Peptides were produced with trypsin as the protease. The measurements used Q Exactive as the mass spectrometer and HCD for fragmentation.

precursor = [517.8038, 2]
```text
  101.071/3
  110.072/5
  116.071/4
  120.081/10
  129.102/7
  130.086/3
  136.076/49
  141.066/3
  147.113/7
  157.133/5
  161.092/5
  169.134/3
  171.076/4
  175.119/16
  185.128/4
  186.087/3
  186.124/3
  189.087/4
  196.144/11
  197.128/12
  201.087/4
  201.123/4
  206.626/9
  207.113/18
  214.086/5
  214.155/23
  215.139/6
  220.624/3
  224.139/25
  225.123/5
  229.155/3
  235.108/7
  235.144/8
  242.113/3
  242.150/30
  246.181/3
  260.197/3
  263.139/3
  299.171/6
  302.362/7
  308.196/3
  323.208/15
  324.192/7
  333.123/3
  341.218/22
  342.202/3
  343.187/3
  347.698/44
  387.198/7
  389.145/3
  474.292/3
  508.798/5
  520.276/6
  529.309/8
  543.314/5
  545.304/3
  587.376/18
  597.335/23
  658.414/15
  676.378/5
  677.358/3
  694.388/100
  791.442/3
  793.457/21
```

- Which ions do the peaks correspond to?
  - a1, 101.071
- int VP-28, 169.134
- y1, 175.119
- int VP, 197.128
- a2, 214.155
- b2-18, 224.139
- b2-17, 225.123
- b2, 242.150
- y5(2+), 299.171
- int PPL, 308.196
- b3-18, 323.208
- b3-17, 324.192
- b3, 341.218
- y6(2+), 347.698
- y3, 387.198
- parent-18(2+), 508.798
- int PPLPD, 520.276
- y5, 597.335
- y6-18, 676.378
- y6-17, 677.358
- y6, 694.388
- y7, 793.457

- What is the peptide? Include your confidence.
  1) QLVPPLPDR, probability 99%

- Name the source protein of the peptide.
  Nitric oxide reductase (JBK99_06245, A0AAN5Q3D0), residues 69 to 77; it is shared, with other genes numbering 2.

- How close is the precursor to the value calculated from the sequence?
  We calculate m/z 517.8033, so the error is +1.0 ppm.

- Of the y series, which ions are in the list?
  y1, y3, y5, y6 and y7.

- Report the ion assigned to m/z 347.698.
  Peak m/z 347.698 -> y6(2+): the last 6 residues (PPLPDR), charge 2+.